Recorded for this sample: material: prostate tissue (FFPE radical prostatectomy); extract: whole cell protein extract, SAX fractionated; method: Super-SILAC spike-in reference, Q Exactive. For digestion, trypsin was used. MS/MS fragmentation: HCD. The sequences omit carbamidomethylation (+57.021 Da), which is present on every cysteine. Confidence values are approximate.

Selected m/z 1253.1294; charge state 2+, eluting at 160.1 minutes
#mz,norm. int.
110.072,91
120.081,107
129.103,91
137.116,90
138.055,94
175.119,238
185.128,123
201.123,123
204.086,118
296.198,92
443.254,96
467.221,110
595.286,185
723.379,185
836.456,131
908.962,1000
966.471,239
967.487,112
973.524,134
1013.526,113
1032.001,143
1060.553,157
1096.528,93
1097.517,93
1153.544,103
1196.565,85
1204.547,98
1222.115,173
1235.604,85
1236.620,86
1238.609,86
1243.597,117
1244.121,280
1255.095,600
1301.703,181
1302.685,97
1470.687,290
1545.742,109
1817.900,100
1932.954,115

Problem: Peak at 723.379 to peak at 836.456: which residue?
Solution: Measured gap 113.077 versus residue mass 113.084: a match to leucine or isoleucine (L/I).

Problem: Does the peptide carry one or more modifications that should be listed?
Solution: Yes, the peptide has deamidation on N6.

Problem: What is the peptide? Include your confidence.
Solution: ISIEMN[Deamidated]GTLEDQLSHLKQYER (prob. 0.98)

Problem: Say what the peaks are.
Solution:
908.96	y15++
1244.12	precursor-H2O++
966.47	y16++
175.12	y1
723.38	y5
595.29	y4
1301.70	y10
1060.55	y8
1032.00	y17++
973.52	y7
836.46	y6
201.12	b2
467.22	y3
1545.74	y12
1204.55	b11
443.25	b4
1096.53	y18++
296.20	b3-H2O
110.07	imm(H)
1196.57	y20++

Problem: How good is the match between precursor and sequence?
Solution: Theoretical m/z = 1253.1181, thus error = +9.0 ppm.

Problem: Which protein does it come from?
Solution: Alpha-actinin-4 (ACTN4, O43707), residues 675 to 695.

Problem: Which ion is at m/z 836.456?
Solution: mz=836.456; ion=y6; description=the last 6 residues (LKQYER), charge 1+